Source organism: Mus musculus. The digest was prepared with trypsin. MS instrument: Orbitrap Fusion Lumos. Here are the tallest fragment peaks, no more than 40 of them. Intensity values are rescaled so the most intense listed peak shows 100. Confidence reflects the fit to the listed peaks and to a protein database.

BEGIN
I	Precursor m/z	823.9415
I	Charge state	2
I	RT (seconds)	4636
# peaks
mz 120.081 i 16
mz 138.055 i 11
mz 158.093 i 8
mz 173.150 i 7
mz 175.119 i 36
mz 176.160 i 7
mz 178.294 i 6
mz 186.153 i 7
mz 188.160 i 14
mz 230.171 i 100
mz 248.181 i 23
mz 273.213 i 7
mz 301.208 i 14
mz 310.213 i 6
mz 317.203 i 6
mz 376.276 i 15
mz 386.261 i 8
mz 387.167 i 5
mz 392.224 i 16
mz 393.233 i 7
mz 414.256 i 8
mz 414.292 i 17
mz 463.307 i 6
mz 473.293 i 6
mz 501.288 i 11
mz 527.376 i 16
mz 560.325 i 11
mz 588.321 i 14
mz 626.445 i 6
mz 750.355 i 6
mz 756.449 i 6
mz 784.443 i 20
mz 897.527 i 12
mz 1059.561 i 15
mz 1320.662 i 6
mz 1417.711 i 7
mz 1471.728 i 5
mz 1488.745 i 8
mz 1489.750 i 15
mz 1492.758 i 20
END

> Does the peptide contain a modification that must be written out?
Yes, the peptide carries a TMT 6/10/11-plex tag on the N-terminus.

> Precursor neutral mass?
Computed: 1645.868 Da. Method: (m/z − 1.00728) × 2.

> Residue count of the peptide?
14 residues in total.

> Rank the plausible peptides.
[+229.1629]-PSSSPVIFAGGQDR, 99%

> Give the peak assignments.
175.12 (y1), 750.36 (y7), 1059.56 (y10), 1320.66 (y13), 414.26 (b2), 501.29 (b3), 588.32 (b4), 784.44 (b6), 897.53 (b7), 158.09 (y1-NH3), 386.26 (a2), 473.29 (a3), 560.33 (a4), 756.45 (a6), 310.21 (internal PVI), 120.08 (imm(F)), 230.17 (intact tag)

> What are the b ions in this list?
b2, b3, b4, b6 and b7.

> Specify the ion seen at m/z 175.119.
The ion observed at m/z 175.119 is y1. It represents the last residue (R), charge 1+.

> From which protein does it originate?
Poly(rC)-binding protein 2 (Pcbp2, Q61990), residues 182 to 195.

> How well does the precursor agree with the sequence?
Using the theoretical m/z of 823.9386, one obtains an error of +3.5 ppm.